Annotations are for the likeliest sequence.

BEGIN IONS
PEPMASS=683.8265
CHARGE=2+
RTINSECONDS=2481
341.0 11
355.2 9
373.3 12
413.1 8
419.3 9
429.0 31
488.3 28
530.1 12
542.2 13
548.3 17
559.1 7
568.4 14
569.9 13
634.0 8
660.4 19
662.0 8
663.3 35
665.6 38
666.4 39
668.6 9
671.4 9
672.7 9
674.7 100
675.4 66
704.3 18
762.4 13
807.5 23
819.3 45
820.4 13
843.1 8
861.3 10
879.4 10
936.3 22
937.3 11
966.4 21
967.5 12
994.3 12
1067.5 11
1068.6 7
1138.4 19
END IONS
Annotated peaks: {"y3 +PEK": 373.3, "y4 +D": 488.3, "y6 +TA": 660.4, "y7 +F": 807.5, "b8": 879.4, "y3-H2O": 355.2, "parent-H2O²⁺": 674.7}
Top candidate: ETTVEFTADPEK 0.90
Theoretical neutral mass: 1365.6300 Da
Matched intensity: 26%
Backbone bonds with an ion: 4 of 11
Protein's organism: Butyrivibrio fibrisolvens
Precursor neutral mass: 1365.638 Da

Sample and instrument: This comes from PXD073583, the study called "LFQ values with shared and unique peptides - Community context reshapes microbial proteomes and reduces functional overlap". Sample details: medium: YCFA medium. Enzyme: trypsin. MS2 fragmentation method: CID. Low-resolution MS/MS; allow 0.5 m/z on fragment masses.